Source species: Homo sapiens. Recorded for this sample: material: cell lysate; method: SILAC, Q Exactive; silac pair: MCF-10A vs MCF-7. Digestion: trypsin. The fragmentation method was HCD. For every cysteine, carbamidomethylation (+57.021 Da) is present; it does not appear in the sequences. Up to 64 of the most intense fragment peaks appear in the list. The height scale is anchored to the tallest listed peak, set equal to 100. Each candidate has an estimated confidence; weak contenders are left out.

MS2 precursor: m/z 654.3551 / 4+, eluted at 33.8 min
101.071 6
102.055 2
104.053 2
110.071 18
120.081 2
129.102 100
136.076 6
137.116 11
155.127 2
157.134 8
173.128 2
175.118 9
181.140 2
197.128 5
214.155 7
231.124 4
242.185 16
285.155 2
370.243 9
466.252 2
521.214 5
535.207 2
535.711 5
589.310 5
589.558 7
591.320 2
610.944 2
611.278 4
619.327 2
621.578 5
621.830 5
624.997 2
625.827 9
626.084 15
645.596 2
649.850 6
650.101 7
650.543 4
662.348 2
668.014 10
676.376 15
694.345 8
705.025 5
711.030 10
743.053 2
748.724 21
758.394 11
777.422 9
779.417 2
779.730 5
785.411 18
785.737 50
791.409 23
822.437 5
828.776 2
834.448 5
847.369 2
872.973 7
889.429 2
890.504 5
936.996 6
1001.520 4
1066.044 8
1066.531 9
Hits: {"LKQIEEQTKKAQQELEEQTRR via the M+1 peak": "90%"}
Formula: C109H189N35O39; Explained intensity: 33%; Source protein: Moesin (MSN, P26038); Position in protein: 351-371; Taxon: Homo sapiens; Measured neutral mass: 2613.391 Da (M+1 peak); Order taken from the database: L1-K2, A11-Q13, L15-R20
Peak labels: 791.409 y19 3+, 748.724 y18 3+, 242.185 b2, 758.394 y12 2+, 711.030 y17 3+, 668.014 y16 3+, 777.422 b13 2+, 370.243 b3, 175.118 y1, 694.345 y11 2+, 1066.044 y17 2+, 872.973 y14 2+, 650.101 parent-NH3 4+ isotope, 101.071 imm. Q, 649.850 parent-NH3 4+, 936.996 y15 2+, 822.437 y13 2+, 1001.520 y16 2+, 466.252 y7 2+, 102.055 imm. E, 624.997 y15 3+